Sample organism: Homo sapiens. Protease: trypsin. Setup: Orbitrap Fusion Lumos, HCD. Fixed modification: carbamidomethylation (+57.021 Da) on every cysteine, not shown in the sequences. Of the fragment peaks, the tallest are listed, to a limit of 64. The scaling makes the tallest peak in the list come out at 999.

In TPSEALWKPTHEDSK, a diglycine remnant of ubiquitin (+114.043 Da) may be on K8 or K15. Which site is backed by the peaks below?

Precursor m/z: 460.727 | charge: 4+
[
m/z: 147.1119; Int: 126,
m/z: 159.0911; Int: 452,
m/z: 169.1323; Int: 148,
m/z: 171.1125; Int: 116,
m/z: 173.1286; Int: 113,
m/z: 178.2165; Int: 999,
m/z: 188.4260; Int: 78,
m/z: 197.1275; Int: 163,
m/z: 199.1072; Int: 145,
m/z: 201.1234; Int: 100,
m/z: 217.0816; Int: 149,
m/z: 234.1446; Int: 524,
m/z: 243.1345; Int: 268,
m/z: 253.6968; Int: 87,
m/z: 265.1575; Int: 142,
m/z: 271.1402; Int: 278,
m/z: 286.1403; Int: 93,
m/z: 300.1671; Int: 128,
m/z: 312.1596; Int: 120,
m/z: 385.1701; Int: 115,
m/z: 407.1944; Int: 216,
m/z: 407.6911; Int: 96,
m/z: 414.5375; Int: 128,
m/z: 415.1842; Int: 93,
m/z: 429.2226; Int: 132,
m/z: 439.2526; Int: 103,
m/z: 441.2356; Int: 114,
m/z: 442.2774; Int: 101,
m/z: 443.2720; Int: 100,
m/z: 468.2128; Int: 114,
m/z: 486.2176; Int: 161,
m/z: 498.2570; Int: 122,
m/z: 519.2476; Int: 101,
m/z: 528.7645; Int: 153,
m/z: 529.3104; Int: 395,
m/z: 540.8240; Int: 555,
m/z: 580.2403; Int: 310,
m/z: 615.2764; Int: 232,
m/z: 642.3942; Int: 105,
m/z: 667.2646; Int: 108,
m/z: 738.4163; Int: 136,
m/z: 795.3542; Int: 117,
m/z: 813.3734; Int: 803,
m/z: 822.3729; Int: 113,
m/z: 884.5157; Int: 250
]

Putting the modification on K8 matches y2 at 234.1446, y5 at 615.2764 and y7 at 813.3734; putting it on K15 does not. The site turns out to be K8: TPSEALWK(gg)PTHEDSK.

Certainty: high, 99%
Peaks accounted for: 147.11 [y1]; 159.09 [imm W]; 171.11 [a2]; 199.11 [b2]; 234.14 [y2]; 286.14 [b3]; 385.17 [int(PSEA)]; 407.19 [y7^2+]; 414.54 [y9^3+]; 415.18 [b4]; 468.21 [b5-H2O]; 486.22 [b5]; 498.26 [int(PSEAL)]; 519.25 [y8-H2O^2+]; 580.24 [int(PTHED)]; 615.28 [y5]; 667.26 [int(PTHEDS)]; 795.35 [y7-H2O]; 813.37 [y7]